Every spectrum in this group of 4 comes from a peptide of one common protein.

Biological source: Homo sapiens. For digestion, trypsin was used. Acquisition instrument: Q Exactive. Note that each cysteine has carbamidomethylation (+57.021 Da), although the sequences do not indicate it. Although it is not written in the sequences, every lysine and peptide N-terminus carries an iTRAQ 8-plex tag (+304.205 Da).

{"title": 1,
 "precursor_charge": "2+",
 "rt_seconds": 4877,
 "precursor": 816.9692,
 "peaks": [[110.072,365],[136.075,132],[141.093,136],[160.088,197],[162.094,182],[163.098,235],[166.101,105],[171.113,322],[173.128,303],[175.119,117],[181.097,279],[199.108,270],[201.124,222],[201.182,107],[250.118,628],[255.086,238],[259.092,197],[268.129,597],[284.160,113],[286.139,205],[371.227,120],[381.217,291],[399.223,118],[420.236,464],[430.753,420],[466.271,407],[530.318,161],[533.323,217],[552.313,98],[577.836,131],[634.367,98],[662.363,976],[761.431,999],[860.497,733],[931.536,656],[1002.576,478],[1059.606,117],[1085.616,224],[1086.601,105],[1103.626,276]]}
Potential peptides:
  DLEVVAATPTSLL [high, 99%]
Assigned peaks: 530.318 is y5, 420.236 is b1, 533.323 is b2, 662.363 is b3, 761.431 is b4, 860.497 is b5, 931.536 is b6, 1002.576 is b7, 1103.626 is b8, 1085.616 is b8-H2O, 634.367 is a3, 171.113 is internal-VA, 173.128 is internal-SL-CO, 181.097 is internal-TP-H2O, 199.108 is internal-TP, 201.124 is internal-SL, 268.129 is internal-PTS-H2O, 286.139 is internal-PTS, 399.223 is internal-EVVA

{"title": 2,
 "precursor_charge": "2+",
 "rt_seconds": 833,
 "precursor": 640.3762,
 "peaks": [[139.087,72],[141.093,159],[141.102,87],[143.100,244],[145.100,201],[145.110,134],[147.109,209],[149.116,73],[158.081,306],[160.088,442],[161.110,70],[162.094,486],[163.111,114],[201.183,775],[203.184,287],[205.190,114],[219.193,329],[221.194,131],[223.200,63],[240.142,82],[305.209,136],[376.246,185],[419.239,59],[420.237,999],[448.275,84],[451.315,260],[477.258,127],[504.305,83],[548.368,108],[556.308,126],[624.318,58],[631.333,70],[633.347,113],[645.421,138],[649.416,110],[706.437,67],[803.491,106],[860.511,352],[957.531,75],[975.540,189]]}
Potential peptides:
  N[+0.9840]GPGPTK [high, 99%]
Assigned peaks: 451.315 is y1, 649.416 is y3, 706.437 is y4, 803.491 is y5, 860.511 is y6, 420.237 is b1, 477.258 is b2, 631.333 is b4, 305.209 is cleaved tag

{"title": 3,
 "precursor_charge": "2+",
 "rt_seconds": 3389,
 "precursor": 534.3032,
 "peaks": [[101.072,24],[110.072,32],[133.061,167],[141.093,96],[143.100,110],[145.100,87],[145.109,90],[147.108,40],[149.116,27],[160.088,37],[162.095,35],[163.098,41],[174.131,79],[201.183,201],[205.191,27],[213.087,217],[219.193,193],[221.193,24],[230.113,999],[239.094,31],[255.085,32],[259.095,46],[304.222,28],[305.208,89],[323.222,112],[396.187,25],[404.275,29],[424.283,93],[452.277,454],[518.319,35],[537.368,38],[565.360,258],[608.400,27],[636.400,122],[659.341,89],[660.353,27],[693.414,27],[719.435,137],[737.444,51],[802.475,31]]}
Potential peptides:
  FLATTPN [high, 99%]
Assigned peaks: 133.061 is y1, 230.113 is y2, 452.277 is b1, 565.360 is b2, 636.400 is b3, 737.444 is b4, 213.087 is y2-NH3, 719.435 is b4-H2O, 424.283 is a1, 537.368 is a2, 608.400 is a3, 305.208 is cleaved tag

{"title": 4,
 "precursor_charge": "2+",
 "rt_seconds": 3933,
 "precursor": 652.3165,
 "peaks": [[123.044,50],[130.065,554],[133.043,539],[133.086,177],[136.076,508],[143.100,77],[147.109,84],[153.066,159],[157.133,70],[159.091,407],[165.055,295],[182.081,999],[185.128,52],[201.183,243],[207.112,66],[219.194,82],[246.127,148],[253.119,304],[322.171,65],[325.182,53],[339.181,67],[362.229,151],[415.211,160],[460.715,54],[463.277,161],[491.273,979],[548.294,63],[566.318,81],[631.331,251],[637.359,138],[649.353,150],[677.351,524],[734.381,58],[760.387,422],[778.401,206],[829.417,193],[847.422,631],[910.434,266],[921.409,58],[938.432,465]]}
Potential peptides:
  GEWTCIAY [high, 99%]
Assigned peaks: 182.081 is y1, 253.119 is y2, 362.229 is b1, 491.273 is b2, 677.351 is b3, 778.401 is b4, 938.432 is b5, 760.387 is b4-H2O, 463.277 is a2, 649.353 is a3, 910.434 is a5, 157.133 is internal-IA-CO, 185.128 is internal-IA, 133.043 is imm C(cam), 136.076 is imm Y, 159.091 is imm W

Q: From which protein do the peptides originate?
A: Fibronectin (FN1, P02751).